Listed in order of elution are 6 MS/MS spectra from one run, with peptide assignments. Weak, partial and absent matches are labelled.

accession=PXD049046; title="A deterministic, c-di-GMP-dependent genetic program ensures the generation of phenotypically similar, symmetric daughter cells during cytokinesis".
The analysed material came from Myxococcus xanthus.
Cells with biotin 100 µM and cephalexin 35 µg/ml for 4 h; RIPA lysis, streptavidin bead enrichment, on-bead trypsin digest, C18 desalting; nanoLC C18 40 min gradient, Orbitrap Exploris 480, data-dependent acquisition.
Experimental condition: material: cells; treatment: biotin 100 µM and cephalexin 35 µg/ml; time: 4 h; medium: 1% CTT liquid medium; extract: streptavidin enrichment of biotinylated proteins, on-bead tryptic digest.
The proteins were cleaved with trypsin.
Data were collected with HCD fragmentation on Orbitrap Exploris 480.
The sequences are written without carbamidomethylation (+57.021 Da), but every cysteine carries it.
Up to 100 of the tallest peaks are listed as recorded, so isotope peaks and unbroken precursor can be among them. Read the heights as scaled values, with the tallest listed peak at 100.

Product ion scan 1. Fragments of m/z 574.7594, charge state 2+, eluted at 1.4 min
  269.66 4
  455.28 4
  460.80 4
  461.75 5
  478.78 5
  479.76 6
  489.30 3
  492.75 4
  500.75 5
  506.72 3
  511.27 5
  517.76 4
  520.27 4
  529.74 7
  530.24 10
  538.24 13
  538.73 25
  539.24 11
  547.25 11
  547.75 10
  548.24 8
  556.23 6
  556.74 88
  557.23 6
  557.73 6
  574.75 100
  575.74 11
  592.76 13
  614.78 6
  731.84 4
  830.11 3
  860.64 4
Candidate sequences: none found
Neutral mass: 1147.504 Da

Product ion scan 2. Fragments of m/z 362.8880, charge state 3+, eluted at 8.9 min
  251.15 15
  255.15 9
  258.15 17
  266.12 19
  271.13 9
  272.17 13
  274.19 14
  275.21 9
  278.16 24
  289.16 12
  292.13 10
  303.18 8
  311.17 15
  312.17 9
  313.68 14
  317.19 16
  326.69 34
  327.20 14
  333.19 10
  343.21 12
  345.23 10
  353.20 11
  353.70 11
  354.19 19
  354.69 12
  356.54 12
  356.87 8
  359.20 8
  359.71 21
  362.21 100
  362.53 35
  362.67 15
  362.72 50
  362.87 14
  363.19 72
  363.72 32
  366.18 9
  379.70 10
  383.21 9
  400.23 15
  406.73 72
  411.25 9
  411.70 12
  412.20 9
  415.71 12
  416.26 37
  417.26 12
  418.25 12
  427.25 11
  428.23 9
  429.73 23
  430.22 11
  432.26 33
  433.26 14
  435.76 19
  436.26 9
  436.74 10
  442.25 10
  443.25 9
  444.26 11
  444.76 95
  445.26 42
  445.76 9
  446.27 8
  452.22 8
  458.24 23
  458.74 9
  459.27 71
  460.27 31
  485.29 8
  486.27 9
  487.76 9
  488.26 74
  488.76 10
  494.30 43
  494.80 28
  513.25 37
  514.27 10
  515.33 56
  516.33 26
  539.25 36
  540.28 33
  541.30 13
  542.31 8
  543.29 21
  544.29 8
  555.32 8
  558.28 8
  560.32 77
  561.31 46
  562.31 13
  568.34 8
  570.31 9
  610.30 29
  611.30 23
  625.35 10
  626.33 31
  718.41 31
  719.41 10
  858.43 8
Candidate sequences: none found
Neutral mass: 1085.642 Da

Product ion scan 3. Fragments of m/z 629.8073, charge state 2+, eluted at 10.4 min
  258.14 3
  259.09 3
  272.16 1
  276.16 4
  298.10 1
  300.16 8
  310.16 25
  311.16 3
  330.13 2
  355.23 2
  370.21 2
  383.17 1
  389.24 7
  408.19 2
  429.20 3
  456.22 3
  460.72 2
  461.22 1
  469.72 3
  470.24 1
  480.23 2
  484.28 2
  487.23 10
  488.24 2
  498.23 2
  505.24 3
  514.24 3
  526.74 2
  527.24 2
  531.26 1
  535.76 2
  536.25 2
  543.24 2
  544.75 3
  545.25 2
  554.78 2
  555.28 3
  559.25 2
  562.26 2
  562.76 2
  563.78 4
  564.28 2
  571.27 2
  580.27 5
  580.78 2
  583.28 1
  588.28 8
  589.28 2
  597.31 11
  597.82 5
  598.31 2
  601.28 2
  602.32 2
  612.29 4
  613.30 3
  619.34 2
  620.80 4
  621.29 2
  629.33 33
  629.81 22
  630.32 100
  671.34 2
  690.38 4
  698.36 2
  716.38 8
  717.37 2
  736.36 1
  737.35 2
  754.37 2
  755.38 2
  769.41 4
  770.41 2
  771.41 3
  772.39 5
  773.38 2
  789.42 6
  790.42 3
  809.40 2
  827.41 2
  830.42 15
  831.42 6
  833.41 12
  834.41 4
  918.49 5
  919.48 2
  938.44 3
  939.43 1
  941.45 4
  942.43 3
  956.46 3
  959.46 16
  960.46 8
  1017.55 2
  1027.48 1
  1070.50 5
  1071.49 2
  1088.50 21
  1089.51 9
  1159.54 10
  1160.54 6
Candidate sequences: no confident match
Neutral mass: 1257.600 Da

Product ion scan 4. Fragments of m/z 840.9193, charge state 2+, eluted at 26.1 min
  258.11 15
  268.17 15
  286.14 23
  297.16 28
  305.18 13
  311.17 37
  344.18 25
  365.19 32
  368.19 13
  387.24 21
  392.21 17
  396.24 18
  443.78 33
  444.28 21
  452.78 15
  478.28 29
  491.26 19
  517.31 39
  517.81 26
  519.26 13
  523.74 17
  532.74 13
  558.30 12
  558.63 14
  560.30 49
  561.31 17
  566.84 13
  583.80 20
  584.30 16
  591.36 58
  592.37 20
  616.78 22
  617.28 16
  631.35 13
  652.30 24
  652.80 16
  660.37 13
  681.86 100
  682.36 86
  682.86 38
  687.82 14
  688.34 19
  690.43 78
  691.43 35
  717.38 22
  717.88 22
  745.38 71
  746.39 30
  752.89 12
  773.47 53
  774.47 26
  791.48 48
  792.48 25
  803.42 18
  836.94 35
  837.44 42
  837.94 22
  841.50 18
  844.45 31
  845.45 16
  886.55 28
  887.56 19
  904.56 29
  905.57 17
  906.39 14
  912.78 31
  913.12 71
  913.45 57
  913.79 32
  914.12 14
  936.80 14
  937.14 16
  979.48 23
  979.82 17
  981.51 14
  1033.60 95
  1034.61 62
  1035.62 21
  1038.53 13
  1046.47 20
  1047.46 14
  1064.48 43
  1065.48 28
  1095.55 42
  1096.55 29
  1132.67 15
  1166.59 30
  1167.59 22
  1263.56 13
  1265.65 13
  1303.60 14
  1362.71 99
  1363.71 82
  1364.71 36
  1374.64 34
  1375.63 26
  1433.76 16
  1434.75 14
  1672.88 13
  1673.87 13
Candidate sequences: no peptide assigned
Neutral mass: 1679.824 Da

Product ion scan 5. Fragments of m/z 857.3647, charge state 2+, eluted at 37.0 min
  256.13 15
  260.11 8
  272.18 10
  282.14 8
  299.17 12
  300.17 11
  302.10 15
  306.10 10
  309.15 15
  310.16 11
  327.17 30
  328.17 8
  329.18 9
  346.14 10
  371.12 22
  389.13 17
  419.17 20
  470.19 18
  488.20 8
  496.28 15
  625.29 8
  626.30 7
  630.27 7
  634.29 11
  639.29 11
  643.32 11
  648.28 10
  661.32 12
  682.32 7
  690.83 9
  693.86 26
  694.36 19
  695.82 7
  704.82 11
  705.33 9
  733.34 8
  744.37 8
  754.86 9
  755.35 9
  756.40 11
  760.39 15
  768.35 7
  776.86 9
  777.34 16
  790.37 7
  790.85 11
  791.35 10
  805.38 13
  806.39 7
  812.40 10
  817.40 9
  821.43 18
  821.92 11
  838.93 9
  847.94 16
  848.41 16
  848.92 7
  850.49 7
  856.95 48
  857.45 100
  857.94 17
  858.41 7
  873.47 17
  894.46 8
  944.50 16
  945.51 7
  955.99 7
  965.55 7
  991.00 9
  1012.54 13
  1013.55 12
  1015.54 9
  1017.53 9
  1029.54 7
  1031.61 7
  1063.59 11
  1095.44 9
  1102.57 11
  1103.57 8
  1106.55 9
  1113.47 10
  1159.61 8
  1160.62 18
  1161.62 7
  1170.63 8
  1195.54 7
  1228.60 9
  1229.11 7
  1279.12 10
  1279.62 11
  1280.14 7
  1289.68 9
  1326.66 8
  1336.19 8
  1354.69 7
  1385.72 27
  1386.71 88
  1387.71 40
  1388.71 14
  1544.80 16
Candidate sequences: none found
Neutral mass: 1712.715 Da

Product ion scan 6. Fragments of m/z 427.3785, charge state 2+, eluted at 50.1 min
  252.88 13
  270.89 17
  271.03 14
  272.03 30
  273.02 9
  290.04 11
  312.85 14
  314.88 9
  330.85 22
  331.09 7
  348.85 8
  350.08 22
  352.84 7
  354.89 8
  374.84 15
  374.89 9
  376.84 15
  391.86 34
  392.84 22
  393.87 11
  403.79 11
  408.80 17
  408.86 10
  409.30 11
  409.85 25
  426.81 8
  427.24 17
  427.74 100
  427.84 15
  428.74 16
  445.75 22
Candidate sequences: unidentified
Neutral mass: 852.742 Da